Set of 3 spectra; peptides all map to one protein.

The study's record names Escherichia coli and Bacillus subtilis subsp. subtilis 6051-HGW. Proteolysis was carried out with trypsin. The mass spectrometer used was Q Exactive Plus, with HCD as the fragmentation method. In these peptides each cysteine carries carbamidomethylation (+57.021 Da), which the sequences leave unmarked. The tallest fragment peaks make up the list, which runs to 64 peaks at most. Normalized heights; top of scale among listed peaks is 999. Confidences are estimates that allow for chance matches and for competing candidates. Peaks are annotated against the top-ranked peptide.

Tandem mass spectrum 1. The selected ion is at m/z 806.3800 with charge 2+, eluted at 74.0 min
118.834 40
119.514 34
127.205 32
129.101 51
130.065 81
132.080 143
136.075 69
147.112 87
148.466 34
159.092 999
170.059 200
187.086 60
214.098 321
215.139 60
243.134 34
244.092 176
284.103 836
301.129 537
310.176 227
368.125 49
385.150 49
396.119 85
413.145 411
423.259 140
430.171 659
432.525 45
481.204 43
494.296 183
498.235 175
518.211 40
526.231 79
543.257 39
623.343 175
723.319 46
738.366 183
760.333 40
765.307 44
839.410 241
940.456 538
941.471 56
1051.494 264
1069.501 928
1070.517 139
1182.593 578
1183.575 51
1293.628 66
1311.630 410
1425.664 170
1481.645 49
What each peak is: [(147.112, "y1 +K"), (310.176, "y2 +Y"), (423.259, "y3 +L"), (494.296, "y4 +A"), (623.343, "y5 +E"), (738.366, "y6 +D"), (839.410, "y7 +T"), (940.456, "y8 +T"), (1069.501, "y9 +E"), (1182.593, "y10 +I"), (1311.630, "y11 +E"), (1425.664, "y12 +N"), (301.129, "b2 +WN"), (430.171, "b3 +E"), (543.257, "b4 +I"), (129.101, "y1-H2O"), (1051.494, "y9-H2O"), (1293.628, "y11-H2O"), (284.103, "b2-NH3"), (413.145, "b3-NH3"), (526.231, "b4-NH3"), (215.139, "EI-CO internal"), (243.134, "EI internal"), (244.092, "NE internal"), (136.075, "imm Y"), (159.092, "imm W")]
Leading candidate: WNEIETTDEALYK (confidence 0.99)

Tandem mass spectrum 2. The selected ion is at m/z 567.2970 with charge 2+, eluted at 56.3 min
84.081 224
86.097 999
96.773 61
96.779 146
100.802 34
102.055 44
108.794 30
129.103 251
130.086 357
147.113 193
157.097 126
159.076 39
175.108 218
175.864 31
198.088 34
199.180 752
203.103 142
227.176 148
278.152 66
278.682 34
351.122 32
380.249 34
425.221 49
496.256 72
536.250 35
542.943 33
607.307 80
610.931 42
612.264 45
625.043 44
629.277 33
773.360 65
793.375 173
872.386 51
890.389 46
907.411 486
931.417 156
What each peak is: [(147.113, "y1 +K"), (278.152, "y2 +M"), (607.307, "y5 +ETV"), (793.375, "y7 +GE"), (907.411, "y8 +N"), (227.176, "b2 +LL"), (129.103, "y1-H2O"), (130.086, "y1-NH3"), (890.389, "y8-NH3"), (199.180, "a2"), (84.081, "imm K-NH3"), (86.097, "imm L/I"), (102.055, "imm E")]
Leading candidate: LLNGEETVMK (confidence 0.99)

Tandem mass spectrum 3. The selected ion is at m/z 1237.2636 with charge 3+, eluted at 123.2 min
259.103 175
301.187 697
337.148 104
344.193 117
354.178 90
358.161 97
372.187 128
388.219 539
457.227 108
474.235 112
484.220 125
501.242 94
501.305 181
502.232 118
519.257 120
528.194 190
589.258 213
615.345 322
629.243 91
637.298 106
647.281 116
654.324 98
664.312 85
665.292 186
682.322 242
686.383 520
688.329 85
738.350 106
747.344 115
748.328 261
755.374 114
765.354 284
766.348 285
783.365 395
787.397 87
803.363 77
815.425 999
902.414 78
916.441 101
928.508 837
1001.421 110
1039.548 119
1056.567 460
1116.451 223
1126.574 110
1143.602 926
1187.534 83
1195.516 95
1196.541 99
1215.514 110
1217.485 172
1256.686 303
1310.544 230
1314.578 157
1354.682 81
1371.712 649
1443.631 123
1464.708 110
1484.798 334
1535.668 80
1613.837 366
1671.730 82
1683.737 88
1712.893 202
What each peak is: [(301.187, "y3 +GPK"), (388.219, "y4 +S"), (501.305, "y5 +L"), (615.345, "y6 +N"), (686.383, "y7 +A"), (815.425, "y8 +E"), (928.508, "y9 +I"), (1056.567, "y10 +Q"), (1143.602, "y11 +S"), (1256.686, "y12 +L"), (1371.712, "y13 +D"), (1484.798, "y14 +I"), (1613.837, "y15 +E"), (1712.893, "y16 +V"), (259.103, "b3 +SNG"), (372.187, "b4 +L"), (519.257, "b5 +F"), (682.322, "b6 +Y"), (783.365, "b7 +T"), (1195.516, "b11"), (1310.544, "b12 +D"), (1535.668, "b14 +PQ"), (1039.548, "y10-NH3"), (1126.574, "y11-NH3"), (1354.682, "y13-NH3"), (354.178, "b4-H2O"), (501.242, "b5-H2O"), (502.232, "b5-NH3"), (664.312, "b6-H2O"), (665.292, "b6-NH3"), (765.354, "b7-H2O"), (766.348, "b7-NH3"), (344.193, "a4"), (654.324, "a6"), (755.374, "a7"), (358.161, "EID internal"), (457.227, "VEID internal"), (474.235, "PQFT internal"), (528.194, "PDAED internal"), (589.258, "PQFTD internal"), (688.329, "PQFTDV internal")]
Leading candidate: SNGLFYTPDAEDPQFTDVVEIDLSQIEANLSGPK (confidence 0.99)

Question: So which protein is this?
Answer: Aconitate hydratase A (citB, P09339, Bacillus subtilis).

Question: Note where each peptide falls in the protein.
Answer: SNGLFYTPDAEDPQFTDVVEIDLSQIEANLSGPK (353-386), LLNGEETVMK (429-438), WNEIETTDEALYK (636-648).

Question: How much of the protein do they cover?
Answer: 57 of 909 residues covered (6%).